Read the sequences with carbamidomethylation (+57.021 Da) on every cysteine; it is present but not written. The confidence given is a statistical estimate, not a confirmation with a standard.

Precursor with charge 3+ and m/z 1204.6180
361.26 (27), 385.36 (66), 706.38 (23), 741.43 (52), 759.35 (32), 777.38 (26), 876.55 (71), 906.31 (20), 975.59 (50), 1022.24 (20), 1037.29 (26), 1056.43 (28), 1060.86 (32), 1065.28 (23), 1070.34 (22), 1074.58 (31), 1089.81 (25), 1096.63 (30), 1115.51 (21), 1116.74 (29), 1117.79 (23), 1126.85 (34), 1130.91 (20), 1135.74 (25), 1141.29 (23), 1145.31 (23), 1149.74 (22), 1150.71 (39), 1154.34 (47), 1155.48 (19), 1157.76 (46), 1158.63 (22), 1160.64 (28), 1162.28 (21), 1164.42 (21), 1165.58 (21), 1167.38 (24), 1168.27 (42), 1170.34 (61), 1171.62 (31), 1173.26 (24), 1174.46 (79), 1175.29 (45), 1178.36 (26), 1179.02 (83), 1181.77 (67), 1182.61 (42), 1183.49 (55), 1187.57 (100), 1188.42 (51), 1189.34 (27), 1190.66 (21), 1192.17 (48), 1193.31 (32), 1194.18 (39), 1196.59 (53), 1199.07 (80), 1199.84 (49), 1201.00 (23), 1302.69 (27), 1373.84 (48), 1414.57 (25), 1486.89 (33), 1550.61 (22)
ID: EAALKESGDVLLSGADIFAELGEVISGAKPAHCEK
Estimated confidence: uncertain, 60%
Could also be: none
Peak identities: 385.36 -> b4, 741.43 -> y6, 1096.63 -> b11-NH3, 1141.29 -> y22-H2O^2, 1550.61 -> y30^2

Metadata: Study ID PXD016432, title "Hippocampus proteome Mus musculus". The sample analysed here came from Mus musculus. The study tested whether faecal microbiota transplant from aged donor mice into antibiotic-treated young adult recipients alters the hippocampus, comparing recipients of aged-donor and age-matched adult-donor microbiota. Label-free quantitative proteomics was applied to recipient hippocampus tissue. The sample was digested using trypsin. The fragmentation method was HCD, and the measurements were made on Orbitrap Fusion ETD. MS2 resolution: low (0.5 m/z tolerance).